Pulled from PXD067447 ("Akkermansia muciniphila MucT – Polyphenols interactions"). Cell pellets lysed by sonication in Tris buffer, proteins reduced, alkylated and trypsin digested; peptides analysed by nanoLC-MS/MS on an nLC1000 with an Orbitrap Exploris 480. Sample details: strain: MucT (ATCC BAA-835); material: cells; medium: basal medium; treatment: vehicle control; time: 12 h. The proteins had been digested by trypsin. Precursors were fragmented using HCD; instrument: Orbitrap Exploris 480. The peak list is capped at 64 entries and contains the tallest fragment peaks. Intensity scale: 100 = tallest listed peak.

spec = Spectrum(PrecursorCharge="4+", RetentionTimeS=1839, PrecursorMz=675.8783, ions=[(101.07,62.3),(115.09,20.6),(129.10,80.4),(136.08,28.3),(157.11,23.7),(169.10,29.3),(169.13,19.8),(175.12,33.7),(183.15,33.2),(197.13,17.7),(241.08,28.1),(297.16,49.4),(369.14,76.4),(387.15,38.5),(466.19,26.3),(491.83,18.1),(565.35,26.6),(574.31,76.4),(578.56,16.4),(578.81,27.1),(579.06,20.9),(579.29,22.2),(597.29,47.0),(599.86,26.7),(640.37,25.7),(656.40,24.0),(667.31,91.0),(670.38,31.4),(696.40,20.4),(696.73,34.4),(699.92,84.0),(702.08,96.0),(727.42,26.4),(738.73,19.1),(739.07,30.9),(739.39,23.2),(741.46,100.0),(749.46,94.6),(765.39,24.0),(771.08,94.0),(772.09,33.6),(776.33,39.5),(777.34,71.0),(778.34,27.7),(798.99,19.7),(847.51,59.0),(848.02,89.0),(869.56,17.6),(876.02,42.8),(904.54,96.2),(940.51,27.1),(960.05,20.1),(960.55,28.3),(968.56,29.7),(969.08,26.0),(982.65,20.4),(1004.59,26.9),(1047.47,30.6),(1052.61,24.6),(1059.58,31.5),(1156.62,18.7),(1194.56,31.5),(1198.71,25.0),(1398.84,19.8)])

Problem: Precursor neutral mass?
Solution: The m/z less the proton mass (1.00728), all multiplied by 4, is 2699.484 Da.

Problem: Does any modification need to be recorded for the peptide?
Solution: Modifications to report: none.

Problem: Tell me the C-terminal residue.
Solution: R, arginine.

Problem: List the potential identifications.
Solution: EEQPLPAQGGPVVSITDLKPVKLER
Reliability: near certain, 99%

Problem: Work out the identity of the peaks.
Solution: 101.07: Imm-Q, 157.11: y1-H2O+, 169.10: int. PA, 169.13: int. PV-CO, 175.12: y1+, 197.13: int. PV, 241.08: b2-H2O+, 297.16: int. PAQ, 369.14: b3-H2O+, 387.15: b3+, 466.19: b4-H2O+, 491.83: y8++, 565.35: y15+++, 597.29: b5+, 599.86: y10++, 656.40: y11++, 699.92: y12++, 702.08: y20+++, 741.46: y6+, 749.46: y13++, 765.39: b7+, 798.99: y14++, 847.51: y15++, 848.02: y15++ iso1, 869.56: y7+, 876.02: y16++, 904.54: y17++, 960.05: y18-NH3++, 960.55: y18-NH3++ iso1, 968.56: y18++, 982.65: y8+, 1052.61: y20++, 1198.71: y10+, 1398.84: y12+

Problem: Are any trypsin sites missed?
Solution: 1 missed: after K22.